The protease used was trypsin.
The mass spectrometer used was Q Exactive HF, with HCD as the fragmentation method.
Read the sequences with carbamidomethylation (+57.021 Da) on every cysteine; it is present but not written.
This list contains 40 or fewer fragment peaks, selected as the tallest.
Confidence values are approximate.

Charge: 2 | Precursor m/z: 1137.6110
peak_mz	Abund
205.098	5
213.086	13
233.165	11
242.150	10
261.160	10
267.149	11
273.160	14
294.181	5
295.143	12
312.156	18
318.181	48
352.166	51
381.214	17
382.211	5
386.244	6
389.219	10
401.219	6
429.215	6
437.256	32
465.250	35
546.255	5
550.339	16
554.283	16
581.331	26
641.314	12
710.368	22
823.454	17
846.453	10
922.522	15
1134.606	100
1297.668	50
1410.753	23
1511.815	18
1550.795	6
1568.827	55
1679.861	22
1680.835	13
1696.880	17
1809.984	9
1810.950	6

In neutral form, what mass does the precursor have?
The expression (m/z − 1.00728) × 2 evaluates to 2273.207 Da.

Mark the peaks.
294.181 y2 +FK, 381.214 y3 +S, 581.331 y5 +SL, 710.368 y6 +E, 823.454 y7 +I, 922.522 y8 +V, 1134.606 y10 +PD, 1297.668 y11 +Y, 1410.753 y12 +L, 1511.815 y13 +T, 1568.827 y14 +G, 1696.880 y15 +Q, 1809.984 y16 +L, 318.181 b3 +IGF, 465.250 b4 +F, 1550.795 y14-H2O, 1679.861 y15-NH3, 846.453 b8-H2O, 437.256 a4, 205.098 int. GF, 213.086 int. PD, 233.165 int. FL-CO, 242.150 int. LQ, 261.160 int. FL, 267.149 int. FF-CO, 295.143 int. FF, 312.156 int. PDV, 352.166 int. GFF, 389.219 int. FLQ, 554.283 int. PDVIE, 641.314 int. PDVIES

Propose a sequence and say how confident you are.
IGFFLQGTLYPDVIESLSFK
Assignment confidence: very strong

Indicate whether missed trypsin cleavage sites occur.
None present.

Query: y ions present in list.
y2, y3, y5, y6, y7, y8, y10, y11, y12, y13, y14, y15 and y16.

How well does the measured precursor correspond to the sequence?
The computed m/z is 1137.6065; the error is therefore +4.0 ppm.

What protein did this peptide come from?
GMP synthase [glutamine-hydrolyzing] (SMACR_09163, A0A8S8ZY63), residues 344 to 363.